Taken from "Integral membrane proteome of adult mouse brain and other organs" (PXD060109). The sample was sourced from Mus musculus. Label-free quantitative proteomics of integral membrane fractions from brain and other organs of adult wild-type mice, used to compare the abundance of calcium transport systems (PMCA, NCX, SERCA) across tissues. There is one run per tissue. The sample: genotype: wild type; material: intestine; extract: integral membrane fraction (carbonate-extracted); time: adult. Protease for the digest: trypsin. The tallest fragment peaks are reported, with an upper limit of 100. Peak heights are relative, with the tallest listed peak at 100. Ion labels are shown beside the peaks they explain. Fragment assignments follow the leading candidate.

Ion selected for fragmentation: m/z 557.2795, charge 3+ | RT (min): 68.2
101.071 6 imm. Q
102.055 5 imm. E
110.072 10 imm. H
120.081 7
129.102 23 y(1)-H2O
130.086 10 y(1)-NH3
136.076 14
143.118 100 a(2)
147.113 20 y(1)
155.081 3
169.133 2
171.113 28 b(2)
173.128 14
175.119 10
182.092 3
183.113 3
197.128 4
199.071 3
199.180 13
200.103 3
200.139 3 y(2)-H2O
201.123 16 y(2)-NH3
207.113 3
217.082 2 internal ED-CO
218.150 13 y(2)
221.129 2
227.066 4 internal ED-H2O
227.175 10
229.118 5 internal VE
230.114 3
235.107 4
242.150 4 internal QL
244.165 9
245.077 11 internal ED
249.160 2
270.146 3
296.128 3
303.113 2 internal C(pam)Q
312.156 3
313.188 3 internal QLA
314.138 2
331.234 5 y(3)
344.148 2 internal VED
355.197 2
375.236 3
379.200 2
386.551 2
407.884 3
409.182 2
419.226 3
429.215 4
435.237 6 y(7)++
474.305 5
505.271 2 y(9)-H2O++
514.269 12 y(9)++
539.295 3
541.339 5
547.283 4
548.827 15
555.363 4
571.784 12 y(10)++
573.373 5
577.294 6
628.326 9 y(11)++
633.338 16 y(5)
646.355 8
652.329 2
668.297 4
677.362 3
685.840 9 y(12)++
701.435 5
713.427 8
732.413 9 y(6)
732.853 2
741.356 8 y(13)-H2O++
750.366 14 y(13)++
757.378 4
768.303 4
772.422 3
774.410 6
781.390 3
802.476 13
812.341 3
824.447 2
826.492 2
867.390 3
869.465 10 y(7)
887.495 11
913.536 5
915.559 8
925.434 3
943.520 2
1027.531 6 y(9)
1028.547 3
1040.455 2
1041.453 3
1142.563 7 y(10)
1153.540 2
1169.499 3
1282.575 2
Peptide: AVEDIDGTHVC(pam)QLAK
How sure: 0.75
Neutral mass: 1668.817 Da